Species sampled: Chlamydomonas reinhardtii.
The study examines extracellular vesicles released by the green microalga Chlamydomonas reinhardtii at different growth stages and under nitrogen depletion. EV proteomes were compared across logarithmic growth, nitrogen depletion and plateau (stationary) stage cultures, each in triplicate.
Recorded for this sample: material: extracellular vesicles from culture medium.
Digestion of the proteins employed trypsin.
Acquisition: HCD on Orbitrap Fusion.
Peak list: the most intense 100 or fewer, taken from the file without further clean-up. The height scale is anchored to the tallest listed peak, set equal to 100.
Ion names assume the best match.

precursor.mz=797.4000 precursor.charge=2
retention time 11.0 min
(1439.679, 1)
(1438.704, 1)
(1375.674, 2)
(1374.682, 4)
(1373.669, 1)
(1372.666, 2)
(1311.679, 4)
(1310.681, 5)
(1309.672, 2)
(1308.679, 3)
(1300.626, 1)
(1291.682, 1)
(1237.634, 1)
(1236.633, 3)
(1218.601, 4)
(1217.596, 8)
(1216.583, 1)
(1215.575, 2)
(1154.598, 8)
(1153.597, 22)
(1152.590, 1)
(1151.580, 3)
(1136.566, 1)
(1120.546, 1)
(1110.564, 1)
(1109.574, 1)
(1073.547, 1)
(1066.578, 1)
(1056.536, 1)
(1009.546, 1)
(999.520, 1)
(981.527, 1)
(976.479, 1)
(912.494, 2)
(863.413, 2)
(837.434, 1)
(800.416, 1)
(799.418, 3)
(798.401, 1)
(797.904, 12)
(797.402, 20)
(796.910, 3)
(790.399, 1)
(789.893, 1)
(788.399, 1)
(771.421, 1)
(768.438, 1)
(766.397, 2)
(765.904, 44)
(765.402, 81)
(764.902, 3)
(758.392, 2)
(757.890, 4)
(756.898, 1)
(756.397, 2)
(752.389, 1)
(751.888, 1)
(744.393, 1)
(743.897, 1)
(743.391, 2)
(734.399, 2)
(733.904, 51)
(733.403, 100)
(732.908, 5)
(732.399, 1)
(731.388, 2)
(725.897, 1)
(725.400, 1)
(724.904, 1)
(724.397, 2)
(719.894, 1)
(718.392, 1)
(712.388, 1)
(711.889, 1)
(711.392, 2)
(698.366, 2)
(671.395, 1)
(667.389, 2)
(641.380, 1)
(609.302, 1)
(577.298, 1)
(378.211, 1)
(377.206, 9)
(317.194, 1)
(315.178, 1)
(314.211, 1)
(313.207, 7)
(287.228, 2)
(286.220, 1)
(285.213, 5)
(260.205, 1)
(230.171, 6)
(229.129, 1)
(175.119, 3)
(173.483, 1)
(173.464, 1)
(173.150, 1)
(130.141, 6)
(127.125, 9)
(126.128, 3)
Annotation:
precursor-CH4SO²⁺: 765.402
precursor-CH4SO²⁺ iso1: 765.904
y13-CH4SO: 1153.597
precursor²⁺: 797.402
precursor²⁺ iso1: 797.904
b1: 377.206
tag reporter: 127.125
y13: 1217.596
y13-CH4SO iso1: 1154.598
cleaved tag: 230.171
tag reporter: 130.141
y13 iso1: 1218.601
y1: 175.119
tag reporter: 126.128
b7-CH4SO: 799.418
b7: 863.413
y7: 731.388
y7-CH4SO: 667.389
b6-CH4SO: 698.366
y10-CH4SO: 912.494
b9-CH4SO: 1009.546
y13-CH4SO²⁺: 577.298
y10: 976.479
y3: 317.194
precursor-H2O²⁺: 788.399
y13²⁺: 609.302
precursor²⁺ iso2: 798.401
b9: 1073.547
y12: 1120.546
b10-CH4SO: 1066.578
y8-CH4SO: 768.438
y11-CH4SO: 999.520
b1 iso1: 378.211
y2-NH3: 229.129
b7-CH4SO iso1: 800.416
Ranked matches:
* [TMT6plex]-M[Oxidation]PGSGSTPLGM[Oxidation]AAR (confidence 90%)
Modifications: a TMT 6/10/11-plex tag on the N-terminus, oxidation on M1 and oxidation on M11 | Molecular formula: C62[13C]4H113N18[15N]O22S2 | Monoisotopic mass: 1592.7854 Da | Matched intensity: 50% | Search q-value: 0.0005 | Source protein: Uncharacterized protein (CHLRE_11g482001v5, A0A2K3D8S7) | Order not fixed by the main ion series: G3-S4, G5-T7, P8-L9, G10-M11